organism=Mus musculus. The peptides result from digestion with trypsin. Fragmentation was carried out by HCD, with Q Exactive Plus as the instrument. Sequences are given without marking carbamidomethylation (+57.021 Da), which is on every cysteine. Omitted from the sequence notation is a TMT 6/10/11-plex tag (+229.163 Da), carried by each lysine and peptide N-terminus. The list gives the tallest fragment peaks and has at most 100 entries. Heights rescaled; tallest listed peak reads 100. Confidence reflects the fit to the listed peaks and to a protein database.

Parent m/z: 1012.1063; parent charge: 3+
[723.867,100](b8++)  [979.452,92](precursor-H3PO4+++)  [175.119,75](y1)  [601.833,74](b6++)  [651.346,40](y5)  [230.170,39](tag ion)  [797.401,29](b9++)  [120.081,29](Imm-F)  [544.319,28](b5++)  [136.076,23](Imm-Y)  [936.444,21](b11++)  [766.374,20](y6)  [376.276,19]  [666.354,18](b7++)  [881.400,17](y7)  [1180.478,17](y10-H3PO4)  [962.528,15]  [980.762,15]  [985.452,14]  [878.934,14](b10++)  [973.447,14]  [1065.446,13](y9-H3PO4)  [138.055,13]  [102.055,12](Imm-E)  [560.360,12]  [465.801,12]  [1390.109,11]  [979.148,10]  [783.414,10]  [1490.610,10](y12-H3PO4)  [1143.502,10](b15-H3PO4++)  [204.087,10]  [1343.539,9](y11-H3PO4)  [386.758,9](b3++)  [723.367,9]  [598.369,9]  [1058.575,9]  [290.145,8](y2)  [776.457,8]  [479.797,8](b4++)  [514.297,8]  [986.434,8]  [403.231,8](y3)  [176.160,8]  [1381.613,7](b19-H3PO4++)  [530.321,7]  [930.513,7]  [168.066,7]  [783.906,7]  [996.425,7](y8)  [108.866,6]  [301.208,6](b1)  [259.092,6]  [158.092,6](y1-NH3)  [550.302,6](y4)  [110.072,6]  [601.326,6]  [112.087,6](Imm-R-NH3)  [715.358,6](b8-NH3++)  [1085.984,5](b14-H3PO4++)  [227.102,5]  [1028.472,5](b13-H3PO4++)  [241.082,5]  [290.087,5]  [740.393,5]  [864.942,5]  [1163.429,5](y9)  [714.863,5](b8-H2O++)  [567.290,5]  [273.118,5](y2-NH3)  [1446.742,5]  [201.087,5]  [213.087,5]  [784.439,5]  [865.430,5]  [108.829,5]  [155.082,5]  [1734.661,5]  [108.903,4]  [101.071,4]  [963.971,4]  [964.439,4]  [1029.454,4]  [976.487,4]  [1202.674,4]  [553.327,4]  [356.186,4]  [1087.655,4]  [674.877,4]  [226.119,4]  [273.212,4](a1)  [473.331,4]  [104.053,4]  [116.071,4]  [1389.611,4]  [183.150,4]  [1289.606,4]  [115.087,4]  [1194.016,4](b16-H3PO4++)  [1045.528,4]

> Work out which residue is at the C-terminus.
The residue is arginine (R).

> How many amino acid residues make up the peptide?
20 residues.

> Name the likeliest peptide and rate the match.
AKNWEDEDFYDS(+79.97)DDDTFLDR (secure, 99%)